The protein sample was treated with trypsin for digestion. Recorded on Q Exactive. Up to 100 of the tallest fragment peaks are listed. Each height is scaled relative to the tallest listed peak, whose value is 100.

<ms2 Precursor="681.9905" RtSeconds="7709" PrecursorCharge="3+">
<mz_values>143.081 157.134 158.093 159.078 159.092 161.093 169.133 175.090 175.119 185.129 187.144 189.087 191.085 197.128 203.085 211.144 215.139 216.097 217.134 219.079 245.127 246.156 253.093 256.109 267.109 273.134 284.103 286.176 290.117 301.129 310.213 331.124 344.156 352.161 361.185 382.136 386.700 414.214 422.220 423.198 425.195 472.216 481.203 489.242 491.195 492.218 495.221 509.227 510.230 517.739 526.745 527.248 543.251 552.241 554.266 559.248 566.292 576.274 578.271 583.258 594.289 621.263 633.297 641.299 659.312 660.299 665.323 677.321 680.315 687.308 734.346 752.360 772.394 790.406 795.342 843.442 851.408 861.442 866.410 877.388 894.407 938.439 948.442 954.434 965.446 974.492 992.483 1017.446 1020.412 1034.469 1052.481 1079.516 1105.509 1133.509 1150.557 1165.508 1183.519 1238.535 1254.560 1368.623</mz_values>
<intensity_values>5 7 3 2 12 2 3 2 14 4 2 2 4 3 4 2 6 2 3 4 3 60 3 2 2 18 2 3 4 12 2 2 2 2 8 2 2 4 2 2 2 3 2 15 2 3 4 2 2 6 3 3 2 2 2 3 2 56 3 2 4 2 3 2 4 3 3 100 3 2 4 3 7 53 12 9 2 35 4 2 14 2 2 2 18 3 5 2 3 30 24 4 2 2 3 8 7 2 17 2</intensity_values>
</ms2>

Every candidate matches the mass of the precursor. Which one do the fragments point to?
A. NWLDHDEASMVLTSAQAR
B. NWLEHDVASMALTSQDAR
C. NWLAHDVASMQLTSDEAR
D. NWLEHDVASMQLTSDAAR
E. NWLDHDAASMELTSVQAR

Candidate B: NWLEHDVASMALTSQDAR. b and y ion matches: 5 for A, 23 for B, 6 for C, 16 for D and 5 for E.

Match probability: 0.99
Assignments: y1 175.119; y2 246.156; y3 361.185; y4 489.242; y4^2+ 245.127; y5 576.274; y6 677.321; y7 790.406; y8 861.442; y9 992.483; y10 1079.516; y11 1150.557; b2 301.129; b3 414.214; b4 543.251; b5 680.315; b6 795.342; b7 894.407; b8 965.446; b9 1052.481; b9^2+ 526.745; b10 1183.519; b11 1254.560; y1-NH3 158.093; y3-NH3 344.156; y4-NH3 472.216; y5-NH3 559.248; y6-H2O 659.312; y6-NH3 660.299; y7-H2O 772.394; y7-H2O^2+ 386.700; y8-H2O^2+ 422.220; b2-NH3 284.103; b7-NH3 877.388; b9-H2O 1034.469; b9-H2O^2+ 517.739; b10-H2O 1165.508; b10-H2O^2+ 583.258; a2 273.134; a7 866.410; AL-CO internal 157.134; AS internal 159.078; TS-CO internal 161.093; MA-CO internal 175.090; AL internal 185.129; LT-CO internal 187.144; TS internal 189.087; SM-CO internal 191.085; LT-H2O internal 197.128; MA internal 203.085; LT internal 215.139; SQ internal 216.097; SM internal 219.079; HD internal 253.093; EH internal 267.109; ALT internal 286.176; ASM internal 290.117; SQD internal 331.124; HDV internal 352.161; EHD internal 382.136; HDVA internal 423.198; EHDV internal 481.203; LEHD internal 495.221; Imm-W 159.092; b9^2+ isotope 527.248